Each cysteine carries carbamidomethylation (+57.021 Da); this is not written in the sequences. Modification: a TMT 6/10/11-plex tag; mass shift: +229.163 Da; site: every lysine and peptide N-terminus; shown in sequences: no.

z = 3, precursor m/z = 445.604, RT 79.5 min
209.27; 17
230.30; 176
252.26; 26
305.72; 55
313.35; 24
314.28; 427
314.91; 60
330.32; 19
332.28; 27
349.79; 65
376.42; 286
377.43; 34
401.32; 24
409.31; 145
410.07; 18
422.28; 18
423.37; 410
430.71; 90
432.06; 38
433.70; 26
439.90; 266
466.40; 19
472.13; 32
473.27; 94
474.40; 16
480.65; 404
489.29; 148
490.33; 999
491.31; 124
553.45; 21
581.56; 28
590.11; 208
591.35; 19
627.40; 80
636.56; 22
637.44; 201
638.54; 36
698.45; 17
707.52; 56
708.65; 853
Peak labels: 376.42 = y_1 +K, 627.40 = y_3 +HN, 314.28 = y_3++, 698.45 = y_4 +A, 349.79 = y_4++, 637.44 = b_3 +FLF, 708.65 = b_4 +A, 480.65 = b_6++ +HN, 423.37 = y_5++ or b_5++, 473.27 = y_2-NH3 or b_2-NH3, 490.33 = y_2 or b_2, 439.90 = parent-H2O+++, 638.54 = b_3 13C
Candidates, best first:
  FLFAHNK: 99%
Mods: only the fixed ones; Chemical formula: C59[13C]8H101N13[15N]2O13; Share of listed intensity explained: 74%; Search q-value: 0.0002; Order not fixed by the main ion series: F1-F3, H5-N6

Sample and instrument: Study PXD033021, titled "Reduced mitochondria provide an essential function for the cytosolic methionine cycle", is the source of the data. The sample is from Paratrimastix pyriformis. Sample details: material: cells; tmt channels: differential centrifugation subcellular fractions (LOPIT). The peptides result from digestion with trypsin. Data were collected with CID fragmentation on Orbitrap Fusion. Fragment m/z values are accurate only to about 0.5.